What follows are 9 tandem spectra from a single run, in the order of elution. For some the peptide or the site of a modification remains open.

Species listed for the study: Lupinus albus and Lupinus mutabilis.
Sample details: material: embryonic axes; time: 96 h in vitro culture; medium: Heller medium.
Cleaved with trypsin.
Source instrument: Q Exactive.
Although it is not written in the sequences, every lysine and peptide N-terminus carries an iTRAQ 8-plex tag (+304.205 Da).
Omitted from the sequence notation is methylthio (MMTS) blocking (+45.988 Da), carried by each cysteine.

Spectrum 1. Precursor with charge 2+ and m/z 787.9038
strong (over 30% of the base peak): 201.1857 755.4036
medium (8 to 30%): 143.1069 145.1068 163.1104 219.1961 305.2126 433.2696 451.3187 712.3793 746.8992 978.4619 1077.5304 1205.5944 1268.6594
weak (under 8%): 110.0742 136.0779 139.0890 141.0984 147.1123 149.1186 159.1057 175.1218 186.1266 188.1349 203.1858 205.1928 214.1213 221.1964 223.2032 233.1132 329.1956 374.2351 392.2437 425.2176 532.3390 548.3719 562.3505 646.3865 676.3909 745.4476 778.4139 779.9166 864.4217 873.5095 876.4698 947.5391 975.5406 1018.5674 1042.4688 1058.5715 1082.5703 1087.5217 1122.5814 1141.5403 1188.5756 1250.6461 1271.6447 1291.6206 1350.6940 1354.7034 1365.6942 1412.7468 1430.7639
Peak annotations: [(136.0779, "immonium Y"), (175.1218, "y1"), (305.2126, "whole tag"), (425.2176, "y3"), (433.2696, "b1"), (532.3390, "b2"), (646.3865, "b3"), (745.4476, "b4"), (755.4036, "prec-CH4SO 2+"), (778.4139, "prec-H2O 2+"), (864.4217, "y7-CH4SO"), (873.5095, "b5"), (1042.4688, "y8"), (1141.5403, "y9")]
Hits:
* QVNVQM[+15.9949]EYSR picked at isotope +1	probable

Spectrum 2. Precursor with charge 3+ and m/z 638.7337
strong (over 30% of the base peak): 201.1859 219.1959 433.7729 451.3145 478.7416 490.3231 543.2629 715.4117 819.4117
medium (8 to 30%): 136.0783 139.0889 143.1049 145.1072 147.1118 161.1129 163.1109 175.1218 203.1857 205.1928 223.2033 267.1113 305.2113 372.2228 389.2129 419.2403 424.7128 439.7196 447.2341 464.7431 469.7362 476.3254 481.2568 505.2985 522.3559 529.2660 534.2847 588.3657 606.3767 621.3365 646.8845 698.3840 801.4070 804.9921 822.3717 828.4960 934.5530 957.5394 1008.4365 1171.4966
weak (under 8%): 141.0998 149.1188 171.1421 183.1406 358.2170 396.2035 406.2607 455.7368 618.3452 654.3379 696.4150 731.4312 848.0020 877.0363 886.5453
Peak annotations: [(305.2113, "whole tag"), (406.2607, "a1"), (433.7729, "b2 2+"), (451.3145, "y1"), (490.3231, "b3 2+"), (522.3559, "y2"), (646.8845, "b6 2+"), (696.4150, "b7 2+"), (934.5530, "y6")]
Hits:
* EKIPSEVAK picked at isotope +1	possible

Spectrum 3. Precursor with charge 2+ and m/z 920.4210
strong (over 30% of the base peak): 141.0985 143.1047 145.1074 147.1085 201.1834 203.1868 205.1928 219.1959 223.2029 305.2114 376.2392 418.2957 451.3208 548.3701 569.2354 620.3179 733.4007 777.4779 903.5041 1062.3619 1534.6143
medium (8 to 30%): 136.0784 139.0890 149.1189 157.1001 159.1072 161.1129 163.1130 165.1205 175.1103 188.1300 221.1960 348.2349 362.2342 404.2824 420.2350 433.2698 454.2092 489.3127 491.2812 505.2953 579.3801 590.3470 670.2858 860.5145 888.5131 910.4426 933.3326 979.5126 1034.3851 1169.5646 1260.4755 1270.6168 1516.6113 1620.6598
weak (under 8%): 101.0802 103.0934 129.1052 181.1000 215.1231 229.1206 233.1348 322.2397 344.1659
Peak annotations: [(305.2114, "whole tag"), (451.3208, "y1"), (454.2092, "b1"), (569.2354, "b2"), (579.3801, "y2"), (670.2858, "b3"), (777.4779, "y4"), (888.5131, "y5-H2O"), (933.3326, "b6"), (1062.3619, "b7"), (1169.5646, "y8"), (1260.4755, "b9"), (1270.6168, "y9")]
Hits:
* CDTGCGEPTQK picked at isotope +1	confident

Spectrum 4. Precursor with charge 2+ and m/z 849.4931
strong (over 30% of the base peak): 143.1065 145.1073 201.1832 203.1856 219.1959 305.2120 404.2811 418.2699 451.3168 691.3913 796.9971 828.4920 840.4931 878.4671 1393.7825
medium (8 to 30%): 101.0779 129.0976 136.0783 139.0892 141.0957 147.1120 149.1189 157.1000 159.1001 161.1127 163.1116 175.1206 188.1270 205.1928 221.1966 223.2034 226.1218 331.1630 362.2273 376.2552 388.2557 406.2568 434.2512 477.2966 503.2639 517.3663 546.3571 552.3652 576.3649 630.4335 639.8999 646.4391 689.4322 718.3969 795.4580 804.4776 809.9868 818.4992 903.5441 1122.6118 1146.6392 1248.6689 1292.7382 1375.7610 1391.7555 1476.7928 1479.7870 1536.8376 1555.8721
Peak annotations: [(305.2120, "whole tag"), (406.2568, "b1"), (451.3168, "y1"), (477.2966, "b2"), (552.3652, "y2"), (576.3649, "b3"), (691.3913, "b4"), (795.4580, "y4"), (804.4776, "b5"), (840.4931, "prec-H2O 2+"), (903.5441, "b6"), (1146.6392, "b8"), (1292.7382, "y9")]
Hits:
* TAVDLVNETK	confident

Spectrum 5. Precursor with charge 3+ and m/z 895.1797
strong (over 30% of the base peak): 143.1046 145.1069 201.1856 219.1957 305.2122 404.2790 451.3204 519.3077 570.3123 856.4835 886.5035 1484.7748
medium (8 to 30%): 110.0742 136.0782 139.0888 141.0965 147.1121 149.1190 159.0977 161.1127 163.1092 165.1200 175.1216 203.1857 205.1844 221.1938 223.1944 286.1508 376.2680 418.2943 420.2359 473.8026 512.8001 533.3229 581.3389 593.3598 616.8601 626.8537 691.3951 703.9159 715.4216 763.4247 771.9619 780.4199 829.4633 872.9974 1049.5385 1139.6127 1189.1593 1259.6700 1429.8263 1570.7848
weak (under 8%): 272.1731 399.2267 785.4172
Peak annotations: [(175.1216, "y1"), (272.1731, "y2"), (305.2122, "whole tag"), (473.8026, "y5 2+"), (512.8001, "b4 2+"), (570.3123, "b5 2+"), (626.8537, "b6 2+"), (715.4216, "y10 2+"), (771.9619, "y11 2+"), (829.4633, "y12 2+"), (1139.6127, "b5"), (1429.8263, "y10")]
Hits:
* KGDDDLPGLTDIEKPR picked at isotope +2	probable

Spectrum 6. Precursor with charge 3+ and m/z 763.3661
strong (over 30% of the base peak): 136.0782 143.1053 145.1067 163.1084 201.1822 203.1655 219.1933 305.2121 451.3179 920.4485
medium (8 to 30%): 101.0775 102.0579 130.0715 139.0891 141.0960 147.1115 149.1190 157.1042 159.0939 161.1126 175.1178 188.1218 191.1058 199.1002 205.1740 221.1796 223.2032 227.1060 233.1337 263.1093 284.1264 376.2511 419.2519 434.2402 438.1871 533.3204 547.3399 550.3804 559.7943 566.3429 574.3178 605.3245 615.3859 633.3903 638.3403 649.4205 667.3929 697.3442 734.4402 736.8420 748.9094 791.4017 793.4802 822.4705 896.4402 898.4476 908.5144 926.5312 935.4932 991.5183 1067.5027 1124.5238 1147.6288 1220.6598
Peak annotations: [(136.0782, "immonium Y"), (159.0939, "immonium W"), (305.2121, "whole tag"), (419.2519, "b1"), (451.3179, "y1"), (566.3429, "y2"), (605.3245, "b3"), (667.3929, "y3"), (791.4017, "b4"), (920.4485, "b5"), (1067.5027, "b6"), (1124.5238, "b7")]
Hits:
* NGEWEFGYNAM[+15.9949]TDK picked at isotope +2	possible
* NGEWEFGYN[+0.9840]AM[+15.9949]TDK picked at isotope +1	possible
Deamidation and a 13C precursor both add about 1 Da.

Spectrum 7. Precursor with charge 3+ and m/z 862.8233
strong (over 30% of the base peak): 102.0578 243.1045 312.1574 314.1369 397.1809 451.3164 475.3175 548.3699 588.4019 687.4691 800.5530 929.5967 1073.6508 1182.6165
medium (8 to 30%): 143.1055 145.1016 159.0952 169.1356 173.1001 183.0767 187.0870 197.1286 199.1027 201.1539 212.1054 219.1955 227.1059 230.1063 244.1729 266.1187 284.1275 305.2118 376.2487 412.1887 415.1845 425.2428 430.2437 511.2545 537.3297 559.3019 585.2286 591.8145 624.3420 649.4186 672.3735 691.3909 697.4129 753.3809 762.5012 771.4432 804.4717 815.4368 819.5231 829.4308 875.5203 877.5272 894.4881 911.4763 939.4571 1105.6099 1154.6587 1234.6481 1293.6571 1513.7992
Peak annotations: [(305.2118, "whole tag"), (312.1574, "internal PVD"), (376.2487, "b1"), (451.3164, "y1"), (475.3175, "b2"), (537.3297, "y7 2+"), (548.3699, "y2"), (588.4019, "b3"), (649.4186, "y3"), (687.4691, "b4"), (762.5012, "y4"), (800.5530, "b5"), (829.4308, "y13 2+"), (877.5272, "y5"), (929.5967, "b6"), (1073.6508, "y7"), (1513.7992, "b12")]
Hits:
* AVLVLEPEN[+0.9840]GGEPVDITPK	probable

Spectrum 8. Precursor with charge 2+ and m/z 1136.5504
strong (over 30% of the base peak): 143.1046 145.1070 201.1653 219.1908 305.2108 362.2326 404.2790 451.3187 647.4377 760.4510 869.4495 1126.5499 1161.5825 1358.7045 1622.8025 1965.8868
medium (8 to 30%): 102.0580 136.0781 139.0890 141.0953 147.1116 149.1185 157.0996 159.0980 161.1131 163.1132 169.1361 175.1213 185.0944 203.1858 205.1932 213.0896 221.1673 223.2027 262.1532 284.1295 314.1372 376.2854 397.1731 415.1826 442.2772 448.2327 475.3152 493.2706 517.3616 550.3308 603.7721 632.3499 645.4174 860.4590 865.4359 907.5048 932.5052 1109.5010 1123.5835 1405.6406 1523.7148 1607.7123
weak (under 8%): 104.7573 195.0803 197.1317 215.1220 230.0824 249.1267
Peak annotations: [(175.1213, "y1"), (262.1532, "y2"), (305.2108, "whole tag"), (362.2326, "b1"), (448.2327, "y3"), (493.2706, "b2"), (632.3499, "y5"), (860.4590, "y7"), (865.4359, "b6"), (1109.5010, "b8"), (1126.5499, "prec-H2O 2+"), (1161.5825, "y10"), (1405.6406, "y12"), (1607.7123, "y14")]
Hits:
* GMGLSDEDETAVQ[+0.9840]LAWSR picked at isotope +2	likely

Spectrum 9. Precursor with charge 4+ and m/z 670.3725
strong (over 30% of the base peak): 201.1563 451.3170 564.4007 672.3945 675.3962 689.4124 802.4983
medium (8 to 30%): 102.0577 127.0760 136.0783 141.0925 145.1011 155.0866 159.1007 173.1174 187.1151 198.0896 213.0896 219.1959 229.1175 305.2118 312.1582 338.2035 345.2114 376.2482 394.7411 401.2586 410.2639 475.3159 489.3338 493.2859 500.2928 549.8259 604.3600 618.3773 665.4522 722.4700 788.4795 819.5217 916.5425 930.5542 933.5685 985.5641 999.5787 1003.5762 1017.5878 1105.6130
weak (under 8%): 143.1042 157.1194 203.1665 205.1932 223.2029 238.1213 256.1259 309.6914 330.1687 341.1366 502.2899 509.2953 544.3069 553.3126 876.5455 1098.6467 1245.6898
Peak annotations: [(229.1175, "internal VE"), (305.2118, "whole tag"), (376.2482, "b1"), (401.2586, "y5-H2O 2+"), (410.2639, "y5 2+"), (451.3170, "y1"), (475.3159, "b2"), (544.3069, "y9-NH3 2+"), (564.4007, "y2"), (604.3600, "b3"), (665.4522, "y3"), (675.3962, "b4"), (722.4700, "y4"), (788.4795, "b5"), (802.4983, "y5-NH3"), (819.5217, "y5"), (876.5455, "y6"), (916.5425, "b6"), (933.5685, "y7"), (985.5641, "b7-H2O"), (1003.5762, "b7"), (1098.6467, "b8-H2O"), (1245.6898, "b9")]
Hits:
* AVEAIQSIETVEGNGGPGTIK	probable